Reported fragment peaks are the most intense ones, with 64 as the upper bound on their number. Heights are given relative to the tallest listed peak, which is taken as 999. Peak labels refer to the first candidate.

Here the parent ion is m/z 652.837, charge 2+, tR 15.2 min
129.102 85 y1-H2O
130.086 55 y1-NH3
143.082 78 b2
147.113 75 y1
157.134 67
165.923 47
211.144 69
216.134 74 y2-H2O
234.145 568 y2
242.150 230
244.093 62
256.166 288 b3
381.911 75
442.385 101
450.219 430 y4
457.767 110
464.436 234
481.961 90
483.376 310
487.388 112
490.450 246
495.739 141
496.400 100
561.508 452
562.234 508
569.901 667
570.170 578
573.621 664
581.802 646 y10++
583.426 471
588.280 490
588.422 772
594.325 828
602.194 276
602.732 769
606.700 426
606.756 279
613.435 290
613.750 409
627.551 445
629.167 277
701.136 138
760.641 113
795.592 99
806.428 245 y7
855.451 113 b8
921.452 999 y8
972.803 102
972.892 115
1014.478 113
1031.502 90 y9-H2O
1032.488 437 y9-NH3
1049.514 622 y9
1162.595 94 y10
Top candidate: AAIQDDKISESK
P(correct): 99%
Modified residues: none; Formula: C54H93N15O22; Explained intensity: 30%; Precursor neutral mass: 1303.659 Da

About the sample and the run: Sample source (organism): Spironucleus salmonicida. Sample conditions: extract: native anti-HA co-immunoprecipitation eluate. Digestion protease: trypsin. MS used: Orbitrap Fusion Lumos.